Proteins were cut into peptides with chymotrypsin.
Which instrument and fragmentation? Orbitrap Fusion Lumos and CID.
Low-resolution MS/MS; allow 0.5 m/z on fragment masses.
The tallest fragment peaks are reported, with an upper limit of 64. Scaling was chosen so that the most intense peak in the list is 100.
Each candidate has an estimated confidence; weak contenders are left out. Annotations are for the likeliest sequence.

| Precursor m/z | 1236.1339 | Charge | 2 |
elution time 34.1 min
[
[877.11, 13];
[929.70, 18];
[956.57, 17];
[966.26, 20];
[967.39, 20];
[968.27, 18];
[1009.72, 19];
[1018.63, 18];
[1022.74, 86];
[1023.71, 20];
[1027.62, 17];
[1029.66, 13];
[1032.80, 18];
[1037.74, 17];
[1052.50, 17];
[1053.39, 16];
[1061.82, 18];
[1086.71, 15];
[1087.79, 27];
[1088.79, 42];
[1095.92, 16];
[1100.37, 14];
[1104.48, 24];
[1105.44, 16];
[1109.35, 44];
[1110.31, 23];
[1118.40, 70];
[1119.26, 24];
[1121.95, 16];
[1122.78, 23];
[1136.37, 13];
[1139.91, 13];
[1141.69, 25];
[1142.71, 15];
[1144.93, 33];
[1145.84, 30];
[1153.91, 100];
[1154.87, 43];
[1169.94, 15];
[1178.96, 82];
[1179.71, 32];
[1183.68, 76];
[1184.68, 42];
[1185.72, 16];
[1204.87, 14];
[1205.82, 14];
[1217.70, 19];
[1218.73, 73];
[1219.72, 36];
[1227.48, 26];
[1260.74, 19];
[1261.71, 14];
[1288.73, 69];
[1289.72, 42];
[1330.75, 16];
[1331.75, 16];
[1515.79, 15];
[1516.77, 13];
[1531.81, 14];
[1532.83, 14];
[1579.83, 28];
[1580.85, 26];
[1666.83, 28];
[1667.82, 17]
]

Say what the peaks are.
1029.66	y_10
1086.71	y_11 +G
1183.68	y_12 +P
1330.75	y_13 +F
1515.79	y_15 +AN
1178.96	y_22^2
956.57	b_8
1027.62	b_9 +A
1141.69	b_10 +N
1288.73	b_11 +F
1579.83	b_14 +PGH
1666.83	b_15 +S
1118.40	b_21^2
1153.91	b_22^2 +A
1260.74	a_11
1142.71	b_10 13C
1184.68	y_12 13C
1289.72	b_11 13C
1331.75	y_13 13C
1516.77	y_15 13C
1580.85	b_14 13C
1667.82	b_15 13C

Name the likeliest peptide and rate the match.
1) DLKERTNVANFPGHSGPITSIAF - 0.99

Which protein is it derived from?
Pre-mRNA-processing factor 19 (PRPF19, Q9UMS4), residues 378 to 400.

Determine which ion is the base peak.
The m/z 1153.91 peak is b_22^2, meaning the first 22 residues (DLKERTNVANFPGHSGPITSIA), charge 2+.

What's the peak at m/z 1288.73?
At m/z 1288.73 the ion is b_11, which denotes the first 11 residues (DLKERTNVANF), charge 1+.